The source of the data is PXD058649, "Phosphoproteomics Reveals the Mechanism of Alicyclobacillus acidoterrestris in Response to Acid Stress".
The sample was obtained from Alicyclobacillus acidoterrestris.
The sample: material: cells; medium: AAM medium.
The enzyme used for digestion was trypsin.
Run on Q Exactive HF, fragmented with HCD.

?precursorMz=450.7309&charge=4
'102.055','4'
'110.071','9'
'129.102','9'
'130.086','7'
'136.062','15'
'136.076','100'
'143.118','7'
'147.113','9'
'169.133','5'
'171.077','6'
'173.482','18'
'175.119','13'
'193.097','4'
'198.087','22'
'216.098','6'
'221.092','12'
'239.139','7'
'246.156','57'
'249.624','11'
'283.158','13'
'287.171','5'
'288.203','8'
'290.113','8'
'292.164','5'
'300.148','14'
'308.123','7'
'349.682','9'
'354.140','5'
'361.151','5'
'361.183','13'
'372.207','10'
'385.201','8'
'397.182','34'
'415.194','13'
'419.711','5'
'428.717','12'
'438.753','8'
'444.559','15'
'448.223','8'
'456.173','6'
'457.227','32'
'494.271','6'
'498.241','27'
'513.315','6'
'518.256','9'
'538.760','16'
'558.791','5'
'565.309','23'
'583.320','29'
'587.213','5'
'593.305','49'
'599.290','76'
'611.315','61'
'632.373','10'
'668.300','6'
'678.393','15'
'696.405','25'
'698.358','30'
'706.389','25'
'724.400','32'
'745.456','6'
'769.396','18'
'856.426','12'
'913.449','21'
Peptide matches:
- EERPVIYGSAVTHDAR (99%)
Molecular formula: C77H122N24O26
Precursor error: -1.0 ppm
Bond coverage: 12 of 15
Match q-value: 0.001
Measured neutral mass: 1798.894 Da
Identified fragments: a1 = 102.055, immonium H = 110.071, immonium Y = 136.076, y1 = 175.119, int(YG-CO) = 193.097, int(GSA-H2O) = 198.087, int(GSA) = 216.098, int(YG) = 221.092, y2 = 246.156, y4²⁺ = 249.624, int(YGS-H2O) = 290.113, y5²⁺ = 300.148, int(YGS) = 308.123, y6²⁺ = 349.682, int(THD) = 354.140, y3 = 361.183, y7²⁺ = 385.201, b3-H2O = 397.182, b3 = 415.194, y8-H2O²⁺ = 419.711, y8²⁺ = 428.717, y9-H2O²⁺ = 448.223, y9²⁺ = 457.227, y4 = 498.241, y10²⁺ = 538.760, a5 = 583.320, b5-H2O = 593.305, y5 = 599.290, b5 = 611.315, a6 = 696.405, y6 = 698.358, b6-H2O = 706.389, b6 = 724.400, y7 = 769.396, y8 = 856.426, y9 = 913.449